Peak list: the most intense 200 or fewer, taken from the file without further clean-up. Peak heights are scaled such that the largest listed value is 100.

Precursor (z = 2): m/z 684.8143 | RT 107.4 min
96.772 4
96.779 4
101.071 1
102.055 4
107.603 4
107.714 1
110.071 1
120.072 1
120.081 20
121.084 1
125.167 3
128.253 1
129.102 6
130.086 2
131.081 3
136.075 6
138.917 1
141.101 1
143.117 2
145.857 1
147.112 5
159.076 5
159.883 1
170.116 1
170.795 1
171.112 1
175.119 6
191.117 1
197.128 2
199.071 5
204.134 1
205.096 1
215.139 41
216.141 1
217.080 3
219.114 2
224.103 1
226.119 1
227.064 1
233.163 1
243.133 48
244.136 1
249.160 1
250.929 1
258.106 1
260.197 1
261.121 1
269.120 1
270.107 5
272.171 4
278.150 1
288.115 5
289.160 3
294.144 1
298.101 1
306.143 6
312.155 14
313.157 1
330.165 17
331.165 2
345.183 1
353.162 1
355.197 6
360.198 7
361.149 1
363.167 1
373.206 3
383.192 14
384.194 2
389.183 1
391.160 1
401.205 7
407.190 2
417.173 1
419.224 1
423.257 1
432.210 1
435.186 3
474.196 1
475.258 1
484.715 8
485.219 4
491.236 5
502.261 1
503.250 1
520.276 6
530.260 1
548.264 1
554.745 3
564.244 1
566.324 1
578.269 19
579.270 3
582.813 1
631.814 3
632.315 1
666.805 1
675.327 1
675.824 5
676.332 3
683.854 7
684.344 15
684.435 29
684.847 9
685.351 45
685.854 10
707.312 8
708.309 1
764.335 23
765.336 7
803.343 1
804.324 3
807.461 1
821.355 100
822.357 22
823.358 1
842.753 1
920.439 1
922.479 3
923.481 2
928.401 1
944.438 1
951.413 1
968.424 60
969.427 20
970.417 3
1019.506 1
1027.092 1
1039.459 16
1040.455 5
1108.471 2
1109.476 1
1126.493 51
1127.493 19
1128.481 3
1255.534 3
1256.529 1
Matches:
* LESAFGGESMANR (very high)
PTMs: none | Calculated mass: 1367.6140 Da | Matched intensity: 71% | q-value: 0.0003 | Observed mass: 1367.614 Da | Peptide ends: one end was not made by the enzyme
Fragment assignments: 821.355 = y8; 968.424 = y9; 1126.493 = y11; 243.133 = b2; 215.139 = a2; 764.335 = y7; 822.357 = y8 isotope; 969.427 = y9 isotope; 120.081 = immonium F; 1127.493 = y11 isotope; 578.269 = y5; 330.165 = b3; 1039.459 = y10; 312.155 = b3-H2O; 383.192 = b4-H2O; 484.715 = y9^2+; 707.312 = y6; 360.198 = y3; 401.205 = b4; 765.336 = y7 isotope; 306.143 = int(SAF); 175.119 = y1; 1040.455 = y10 isotope; 199.071 = int(ES-H2O); 491.236 = y4; 159.076 = int(SA); 485.219 = y9^2+ isotope; 102.055 = immonium E; 217.080 = int(ES); 579.270 = y5 isotope; 435.186 = int(ESAF); 373.206 = a4; 289.160 = y2; 131.081 = int(SA-CO); 804.324 = y8-NH3; 554.745 = y11-H2O^2+; 1255.534 = y12; 219.114 = int(AF); 384.194 = b4-H2O isotope; 331.165 = b3 isotope; 708.309 = y6 isotope; 244.136 = b2 isotope; 823.358 = y8 2nd isotope; 313.157 = b3-H2O isotope; 803.343 = y8-H2O; 205.096 = int(FG); 191.117 = int(AF-CO); 363.167 = int(SAFG); 216.141 = a2 isotope; 1256.529 = y12 isotope; 530.260 = b5-H2O; 391.160 = int(FGGE); 121.084 = immonium F isotope

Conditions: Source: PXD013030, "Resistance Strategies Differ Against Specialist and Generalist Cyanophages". The study examines how naturally resistant marine Synechococcus cyanobacteria resist infection by specialist and generalist cyanophages, and whether resistance acts outside the cell (blocking entry) or inside it (arrest during infection). Proteomics was run on cyanobacterial cultures infected with cyanophages, plus an uninfected culture. Conditions of this sample: organism: Synechococcus; treatment: cyanophage infection. Proteins were cut into peptides with trypsin. Tandem mass spectra were obtained on Q Exactive by means of HCD fragmentation.